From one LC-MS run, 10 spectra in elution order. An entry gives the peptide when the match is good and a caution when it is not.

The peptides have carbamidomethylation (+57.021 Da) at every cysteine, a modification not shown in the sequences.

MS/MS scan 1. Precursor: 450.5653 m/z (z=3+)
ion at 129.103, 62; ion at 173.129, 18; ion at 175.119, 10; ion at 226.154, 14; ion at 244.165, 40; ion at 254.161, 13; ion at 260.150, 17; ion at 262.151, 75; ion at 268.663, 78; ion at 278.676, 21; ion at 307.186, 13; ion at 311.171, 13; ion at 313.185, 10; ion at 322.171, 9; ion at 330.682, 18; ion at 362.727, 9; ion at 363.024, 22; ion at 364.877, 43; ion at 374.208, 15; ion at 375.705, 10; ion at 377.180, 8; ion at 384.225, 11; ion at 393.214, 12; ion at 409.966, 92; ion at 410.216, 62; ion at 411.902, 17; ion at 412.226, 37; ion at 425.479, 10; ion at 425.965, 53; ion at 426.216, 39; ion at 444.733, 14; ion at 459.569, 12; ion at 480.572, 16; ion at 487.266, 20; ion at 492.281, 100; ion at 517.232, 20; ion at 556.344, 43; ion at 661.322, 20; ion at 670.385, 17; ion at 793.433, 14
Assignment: KSLSS[Phospho]PGGPSKPK [low, 45%]; alternatively KSLS[Phospho]SPGGPSKPK [very low, 30%]; alternatively KS[Phospho]LSSPGGPSKPK [very low, 25%]
The site of the modification is ambiguous.
Protein match: Tether containing UBX domain for GLUT4 (ASPSCR1, Q9BZE9)
Protein positions: 271-283
Organism: Homo sapiens
Observed mass: 1348.674 Da
Annotation for the leading candidate: 129.103 (y1-18) | 556.344 (y5) | 244.165 (y2) | 278.676 (y5(2+)) | 670.385 (y7) | 226.154 (y2-18) | 307.186 (y6(2+)) | 384.225 (y8(2+))

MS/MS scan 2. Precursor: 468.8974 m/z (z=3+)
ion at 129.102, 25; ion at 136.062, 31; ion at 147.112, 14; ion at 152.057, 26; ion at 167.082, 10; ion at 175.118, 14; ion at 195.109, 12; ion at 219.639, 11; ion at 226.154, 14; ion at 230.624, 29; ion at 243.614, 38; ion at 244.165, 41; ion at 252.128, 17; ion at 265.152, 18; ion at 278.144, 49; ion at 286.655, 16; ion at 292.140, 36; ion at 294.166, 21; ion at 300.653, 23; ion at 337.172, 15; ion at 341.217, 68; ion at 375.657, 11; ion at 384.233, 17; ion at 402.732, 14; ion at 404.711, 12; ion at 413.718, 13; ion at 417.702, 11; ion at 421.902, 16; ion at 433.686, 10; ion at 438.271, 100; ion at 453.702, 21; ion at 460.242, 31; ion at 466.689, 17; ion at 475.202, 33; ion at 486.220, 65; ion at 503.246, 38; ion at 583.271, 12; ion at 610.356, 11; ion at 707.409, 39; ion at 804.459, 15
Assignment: unassigned
Observed mass: 1403.670 Da

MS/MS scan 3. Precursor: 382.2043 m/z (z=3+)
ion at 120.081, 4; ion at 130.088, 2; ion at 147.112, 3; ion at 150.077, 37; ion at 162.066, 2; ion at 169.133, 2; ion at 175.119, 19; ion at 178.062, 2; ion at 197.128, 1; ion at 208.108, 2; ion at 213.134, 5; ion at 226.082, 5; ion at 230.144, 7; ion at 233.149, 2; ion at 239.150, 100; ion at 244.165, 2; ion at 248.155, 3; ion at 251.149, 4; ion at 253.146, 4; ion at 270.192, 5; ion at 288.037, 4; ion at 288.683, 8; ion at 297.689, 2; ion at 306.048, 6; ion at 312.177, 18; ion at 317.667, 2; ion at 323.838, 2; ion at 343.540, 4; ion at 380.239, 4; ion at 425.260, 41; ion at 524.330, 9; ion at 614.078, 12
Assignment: RLSS[Phospho]PVLHR [medium, 65%]; alternatively RLS[Phospho]SPVLHR [very low, 35%]
The site of the modification is ambiguous.
Protein match: Drebrin (DBN1, Q16643)
Protein positions: 139-147
Organism: Homo sapiens
Observed mass: 1143.591 Da
Annotation for the leading candidate: 425.260 (y3) | 175.119 (y1) | 312.177 (y2) | 524.330 (y4) | 270.192 (b2) | 213.134 (y3(2+))

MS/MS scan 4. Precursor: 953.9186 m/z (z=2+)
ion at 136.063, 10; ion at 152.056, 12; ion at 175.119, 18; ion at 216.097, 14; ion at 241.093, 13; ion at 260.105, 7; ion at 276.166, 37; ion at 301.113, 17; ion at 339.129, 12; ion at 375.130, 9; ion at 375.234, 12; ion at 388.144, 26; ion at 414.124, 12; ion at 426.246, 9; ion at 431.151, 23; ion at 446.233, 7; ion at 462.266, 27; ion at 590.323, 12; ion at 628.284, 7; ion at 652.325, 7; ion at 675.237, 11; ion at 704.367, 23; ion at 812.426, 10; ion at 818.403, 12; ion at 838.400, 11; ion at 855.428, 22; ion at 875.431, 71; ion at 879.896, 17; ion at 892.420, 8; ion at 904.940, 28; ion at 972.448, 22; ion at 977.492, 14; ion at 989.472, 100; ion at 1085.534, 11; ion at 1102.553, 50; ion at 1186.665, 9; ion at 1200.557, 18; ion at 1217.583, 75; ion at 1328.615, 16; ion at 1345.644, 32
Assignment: [Carbamyl]-SQGDMQDLNGNNQSVTR [medium, 70%]; alternatively another sequence or form [very low, 30%]
Observed mass: 1905.823 Da
Annotation: 989.472 (y9) | 1217.583 (y11) | 875.431 (y8) | 1102.553 (y10) | 276.166 (y2) | 1345.644 (y12) | 462.266 (y4) | 431.151 (b4) | 704.367 (y6) | 972.448 (y9-17) | 175.119 (y1) | 1200.557 (y11-17) | 301.113 (QGD internal) | 879.896 (y16-18(2+)) | 1328.615 (y12-17) | 216.097 (QS internal) | 241.093 (b2-18) | 818.403 (y7) | 375.234 (y3) | 590.323 (y5) | 414.124 (b4-17) | 1085.534 (y10-17) | 375.130 (DMQ internal) | 260.105 (MQ internal)

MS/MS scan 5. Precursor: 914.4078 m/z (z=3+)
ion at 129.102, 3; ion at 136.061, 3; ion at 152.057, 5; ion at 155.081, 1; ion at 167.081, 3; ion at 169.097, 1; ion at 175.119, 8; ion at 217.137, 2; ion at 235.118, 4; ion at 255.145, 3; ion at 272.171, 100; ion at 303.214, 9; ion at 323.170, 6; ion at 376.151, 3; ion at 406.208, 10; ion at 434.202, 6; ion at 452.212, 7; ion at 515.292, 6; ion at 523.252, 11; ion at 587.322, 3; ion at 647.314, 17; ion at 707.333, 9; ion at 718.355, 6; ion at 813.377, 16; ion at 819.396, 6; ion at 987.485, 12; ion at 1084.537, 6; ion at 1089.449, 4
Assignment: PGPAEAPSPTASPSGDAS[Phospho]PPATAPYDPR [low, 45%]; alternatively PGPAEAPSPTAS[Phospho]PSGDASPPATAPYDPR [very low, 35%]; alternatively PGPAEAPSPTASPS[Phospho]GDASPPATAPYDPR [very low, 5%]; alternatively another sequence or form [very low, 15%]
The site of the modification is ambiguous.
Protein match: Zinc finger CCCH domain-containing protein 4 (ZC3H4, Q9UPT8)
Protein positions: 1097-1124
Organism: Homo sapiens
Observed mass: 2740.202 Da
Annotation for the leading candidate: 272.171 (y2) | 647.314 (y5) | 987.485 (y9) | 523.252 (b6) | 707.333 (b8) | 175.119 (y1) | 452.212 (b5) | 1084.537 (y10) | 819.396 (y7) | 434.202 (b5-18) | 718.355 (y6) | 323.170 (b4) | 376.151 (PYD internal) | 255.145 (y2-17) | 155.081 (b2) | 169.097 (PA internal)

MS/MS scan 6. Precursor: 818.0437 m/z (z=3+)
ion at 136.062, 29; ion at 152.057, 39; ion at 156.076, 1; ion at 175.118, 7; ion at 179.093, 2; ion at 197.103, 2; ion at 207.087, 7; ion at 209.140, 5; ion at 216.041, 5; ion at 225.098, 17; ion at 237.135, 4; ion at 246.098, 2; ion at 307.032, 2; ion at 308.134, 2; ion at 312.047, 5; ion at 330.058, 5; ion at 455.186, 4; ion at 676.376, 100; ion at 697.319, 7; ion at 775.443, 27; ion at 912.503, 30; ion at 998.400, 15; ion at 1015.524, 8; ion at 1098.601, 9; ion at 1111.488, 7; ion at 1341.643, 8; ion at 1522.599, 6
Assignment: HSTELEDDAIY[Phospho]SVHVPAGLYR [fairly high, 95%]
Protein match: ARF GTPase-activating protein GIT1 (GIT1, Q9Y2X7)
Protein positions: 535-555
Organism: Homo sapiens
Observed mass: 2451.109 Da
Termini: one end was not made by the enzyme
Annotation: 676.376 (y6) | 912.503 (y8) | 775.443 (y7) | 225.098 (b2) | 998.400 (b9) | 1098.601 (y10) | 1341.643 (y11) | 697.319 (b6) | 1111.488 (b10) | 175.118 (y1) | 207.087 (b2-18) | 1522.599 (b13-18) | 216.041 (imm(Y(ph))) | 209.140 (VH-28 internal) | 455.186 (b4) | 237.135 (VH internal) | 197.103 (a2) | 308.134 (b3-18)

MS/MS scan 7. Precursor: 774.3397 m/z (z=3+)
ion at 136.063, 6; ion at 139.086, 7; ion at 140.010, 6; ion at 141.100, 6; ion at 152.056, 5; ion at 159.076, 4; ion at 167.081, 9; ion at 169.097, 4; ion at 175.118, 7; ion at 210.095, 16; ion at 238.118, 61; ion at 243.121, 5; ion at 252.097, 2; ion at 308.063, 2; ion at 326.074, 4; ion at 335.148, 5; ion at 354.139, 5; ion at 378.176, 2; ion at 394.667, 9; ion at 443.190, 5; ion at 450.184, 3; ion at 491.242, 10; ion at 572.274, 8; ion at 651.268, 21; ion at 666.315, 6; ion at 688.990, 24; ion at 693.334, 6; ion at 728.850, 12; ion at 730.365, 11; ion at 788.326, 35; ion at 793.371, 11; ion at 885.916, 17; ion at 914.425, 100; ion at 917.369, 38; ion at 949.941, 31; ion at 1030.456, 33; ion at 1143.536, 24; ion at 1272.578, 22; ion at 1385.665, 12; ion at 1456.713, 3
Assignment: ASS[Phospho]PAGGGAEALELLEHCGVCR [fairly high, 95%]
Protein match: Transcription intermediary factor 1-beta (TRIM28, Q13263)
Protein positions: 48-69
Organism: Homo sapiens
Observed mass: 2319.997 Da
Termini: one end was not made by the enzyme
Annotation: 914.425 (y17(2+)) | 917.369 (y7) | 788.326 (y6) | 1030.456 (y8) | 949.941 (y18(2+)) | 1143.536 (y9) | 1272.578 (y10) | 651.268 (y5) | 885.916 (y16(2+)) | 1385.665 (y11) | 728.850 (y12(2+)) | 793.371 (y13(2+)) | 491.242 (y4) | 394.667 (y6(2+)) | 572.274 (y9(2+)) | 175.118 (y1) | 141.100 (PA-28 internal) | 693.334 (y11(2+)) | 335.148 (y2) | 159.076 (b2) | 169.097 (PA internal) | 326.074 (b3) | 1456.713 (y12) | 450.184 (y7-18(2+)) | 308.063 (b3-18)

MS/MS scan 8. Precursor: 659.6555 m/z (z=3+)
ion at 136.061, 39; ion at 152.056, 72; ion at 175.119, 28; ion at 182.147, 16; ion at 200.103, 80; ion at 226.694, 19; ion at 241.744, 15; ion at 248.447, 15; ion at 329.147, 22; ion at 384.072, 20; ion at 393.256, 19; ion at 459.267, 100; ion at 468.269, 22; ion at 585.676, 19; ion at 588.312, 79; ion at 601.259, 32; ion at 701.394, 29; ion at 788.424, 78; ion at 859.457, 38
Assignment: [Carbamyl]-GVESQGMLLCASIEGINR [fairly high, 90%]
Protein match: Tyrosine--tRNA ligase, cytoplasmic (YARS1, P54577)
Protein positions: 433-450
Organism: Homo sapiens
Observed mass: 1975.945 Da
Annotation: 459.267 (y4) | 200.103 (b2) | 588.312 (y5) | 788.424 (y7) | 859.457 (y8) | 601.259 (b6) | 701.394 (y6) | 175.119 (y1) | 329.147 (b3)

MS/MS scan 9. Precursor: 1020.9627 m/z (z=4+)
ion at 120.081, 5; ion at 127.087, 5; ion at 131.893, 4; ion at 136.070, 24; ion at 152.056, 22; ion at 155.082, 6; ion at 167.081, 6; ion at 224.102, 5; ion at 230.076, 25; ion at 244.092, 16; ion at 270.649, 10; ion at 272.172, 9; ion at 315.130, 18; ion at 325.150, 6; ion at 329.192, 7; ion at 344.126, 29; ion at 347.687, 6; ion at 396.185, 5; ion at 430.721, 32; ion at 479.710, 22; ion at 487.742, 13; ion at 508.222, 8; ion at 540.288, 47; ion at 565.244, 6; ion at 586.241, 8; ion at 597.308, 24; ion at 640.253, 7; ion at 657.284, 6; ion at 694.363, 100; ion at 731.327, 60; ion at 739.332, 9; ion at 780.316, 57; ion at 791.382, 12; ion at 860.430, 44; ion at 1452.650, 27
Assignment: NDINEAVALLTNERP[Oxidation]GLDYGGYEPMDSGGGPS[Phospho]PGPGGGPR isolated at M+1 [low, 50%]; alternatively NDINEAVALLTNERPGLDYGGYEPM[Oxidation]DSGGGPS[Phospho]PGPGGGPR isolated at M+1 [low, 40%]
The site of the modification is ambiguous.
Protein match: Ubiquitin carboxyl-terminal hydrolase 24 (USP24, Q9UPU5)
Protein positions: 32-71
Organism: Homo sapiens
Observed mass: 4079.822 Da (M+1 peak)
Annotation for the leading candidate: 694.363 (y8) | 731.327 (y17-98(2+)) | 780.316 (y17(2+)) | 540.288 (y6) | 860.430 (y10-98) | 430.721 (y10-98(2+)) | 344.126 (PMD internal) | 230.076 (b2) | 597.308 (y7) | 479.710 (y10(2+)) | 315.130 (NEA internal) | 244.092 (NE internal) | 487.742 (y12-98(2+)) | 270.649 (y6(2+)) | 739.332 (b7-17) | 272.172 (y2) | 586.241 (b5) | 508.222 (y11(2+)) | 640.253 (b6-17) | 329.192 (y3) | 565.244 (y13(2+)) | 155.082 (GP internal) | 657.284 (b6) | 347.687 (y8(2+)) | 325.150 (b3-18) | 127.087 (GP-28 internal)

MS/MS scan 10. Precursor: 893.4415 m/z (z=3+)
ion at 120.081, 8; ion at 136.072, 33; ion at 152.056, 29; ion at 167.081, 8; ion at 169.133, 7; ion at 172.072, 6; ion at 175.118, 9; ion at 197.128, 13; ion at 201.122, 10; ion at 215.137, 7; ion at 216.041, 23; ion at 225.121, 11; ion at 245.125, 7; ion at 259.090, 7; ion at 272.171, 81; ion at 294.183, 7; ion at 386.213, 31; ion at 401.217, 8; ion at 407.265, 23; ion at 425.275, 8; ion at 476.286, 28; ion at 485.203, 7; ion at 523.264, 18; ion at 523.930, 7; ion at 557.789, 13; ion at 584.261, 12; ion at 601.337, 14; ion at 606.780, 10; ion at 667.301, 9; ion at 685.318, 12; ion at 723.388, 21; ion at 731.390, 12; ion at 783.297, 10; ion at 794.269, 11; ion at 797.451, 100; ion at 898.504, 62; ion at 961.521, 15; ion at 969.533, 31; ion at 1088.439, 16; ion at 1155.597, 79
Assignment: T[Phospho]NSAEVTPPVLSVM[Oxidation]GEATPVSIEPR isolated at M+1 [low, 45%]; alternatively TNS[Phospho]AEVTPPVLSVM[Oxidation]GEATPVSIEPR isolated at M+1 [very low, 35%]; alternatively TNSAEVT[Phospho]PPVLSVM[Oxidation]GEATPVSIEPR isolated at M+1 [very low, 5%]
The site of the modification is ambiguous.
Protein match: Mitotic deacetylase-associated SANT domain protein (MIDEAS, Q6PJG2)
Protein positions: 698-722
Organism: Homo sapiens
Observed mass: 2677.303 Da (M+1 peak)
Annotation for the leading candidate: 797.451 (y7) | 272.171 (y2) | 1155.597 (y11) | 898.504 (y8) | 969.533 (y9) | 407.265 (PPVL internal) | 601.337 (y5) | 197.128 (PV internal) | 584.261 (b6-98) | 685.318 (b7-98) | 201.122 (VT internal) | 783.297 (b7) | 175.118 (y1) | 401.217 (y3) | 169.133 (PV-28 internal) | 485.203 (b5-98) | 294.183 (PPV internal)

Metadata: Organism: Homo sapiens. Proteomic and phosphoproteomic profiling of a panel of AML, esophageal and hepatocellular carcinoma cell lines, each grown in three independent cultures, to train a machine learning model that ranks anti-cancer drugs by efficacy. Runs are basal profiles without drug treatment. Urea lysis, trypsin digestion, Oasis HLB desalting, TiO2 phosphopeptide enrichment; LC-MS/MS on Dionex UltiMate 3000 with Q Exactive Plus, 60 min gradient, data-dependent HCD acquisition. Enzyme used for proteolysis: trypsin. Recorded on Q Exactive Plus.